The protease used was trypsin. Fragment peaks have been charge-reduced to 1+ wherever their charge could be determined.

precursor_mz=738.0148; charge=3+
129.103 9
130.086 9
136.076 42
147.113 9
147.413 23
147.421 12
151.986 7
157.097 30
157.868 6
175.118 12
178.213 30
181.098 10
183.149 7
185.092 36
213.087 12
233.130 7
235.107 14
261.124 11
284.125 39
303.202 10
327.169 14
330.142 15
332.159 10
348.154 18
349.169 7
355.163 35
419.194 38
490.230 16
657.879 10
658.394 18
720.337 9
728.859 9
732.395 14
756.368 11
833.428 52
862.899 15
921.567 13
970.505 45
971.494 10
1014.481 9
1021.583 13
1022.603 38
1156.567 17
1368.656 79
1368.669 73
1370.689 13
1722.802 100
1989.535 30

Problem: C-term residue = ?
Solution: Arginine (R)

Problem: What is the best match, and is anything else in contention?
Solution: SPYAAPDAAPDWHTTEVEVR (confident, 99%)

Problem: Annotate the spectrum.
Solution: 136.076 imm(Y); 157.097 a2; 175.118 y1; 185.092 b2; 213.087 int. PD; 233.130 int. PY-CO; 235.107 int. YA; 261.124 int. PY; 284.125 int. APD; 330.142 b3-H2O; 332.159 int. PYA; 348.154 b3; 355.163 int. AAPD; 419.194 b4; 490.230 b5; 720.337 y12²⁺; 732.395 y6; 833.428 y7; 970.505 y8; 1014.481 y18²⁺; 1156.567 y9; 1368.656 y11; 1722.802 y15

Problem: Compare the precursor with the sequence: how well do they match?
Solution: That is an error of -0.3 ppm, since the calculated m/z is 738.0150.

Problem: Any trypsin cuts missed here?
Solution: There are none.

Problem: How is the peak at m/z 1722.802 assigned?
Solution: m/z 1722.802 is assigned as y15, that is, the last 15 residues (PDAAPDWHTTEVEVR), charge 1+.

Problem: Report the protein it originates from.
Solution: Transcription elongation factor SPT5 (LOC113493058, A0A7E5VEG3, Trichoplusia ni), residues 951 to 970.